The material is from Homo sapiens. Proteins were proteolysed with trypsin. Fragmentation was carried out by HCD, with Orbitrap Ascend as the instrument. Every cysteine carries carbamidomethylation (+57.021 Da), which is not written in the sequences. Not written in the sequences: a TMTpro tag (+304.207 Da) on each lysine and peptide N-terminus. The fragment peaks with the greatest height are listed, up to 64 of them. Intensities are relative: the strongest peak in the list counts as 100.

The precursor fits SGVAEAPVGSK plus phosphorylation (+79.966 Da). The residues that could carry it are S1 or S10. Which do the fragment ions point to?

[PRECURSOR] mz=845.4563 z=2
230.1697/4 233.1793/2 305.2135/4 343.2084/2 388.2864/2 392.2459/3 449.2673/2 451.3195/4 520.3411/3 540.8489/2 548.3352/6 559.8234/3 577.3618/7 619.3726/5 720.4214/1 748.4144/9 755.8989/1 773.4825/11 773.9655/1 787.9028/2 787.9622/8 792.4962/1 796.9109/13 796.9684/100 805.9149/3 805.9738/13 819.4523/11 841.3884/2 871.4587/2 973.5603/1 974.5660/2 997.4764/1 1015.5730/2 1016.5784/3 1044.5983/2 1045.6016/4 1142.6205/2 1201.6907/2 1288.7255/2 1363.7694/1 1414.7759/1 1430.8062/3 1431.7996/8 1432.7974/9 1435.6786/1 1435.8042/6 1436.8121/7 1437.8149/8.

The site is S10: SGVAEAPVGS(ph)K. Compatible with b3 at 548.3352, b5 at 748.4144 and b6 at 819.4523: S10. Not compatible: S1.

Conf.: confident, 99%
Fragment assignments:
- y5-H3PO4, 773.4825
- b6, 819.4523
- b5, 748.4144
- y3-H3PO4, 577.3618
- b3, 548.3352
- b4, 619.3726
- y1, 451.3195
- cleaved tag, 305.2135
- a3, 520.3411
- b1, 392.2459
- b2, 449.2673
- b8, 1015.5730
- y7-H3PO4 iso1, 974.5660
- y5, 871.4587
- y8-H3PO4, 1044.5983
- a5, 720.4214
- y7-H3PO4, 973.5603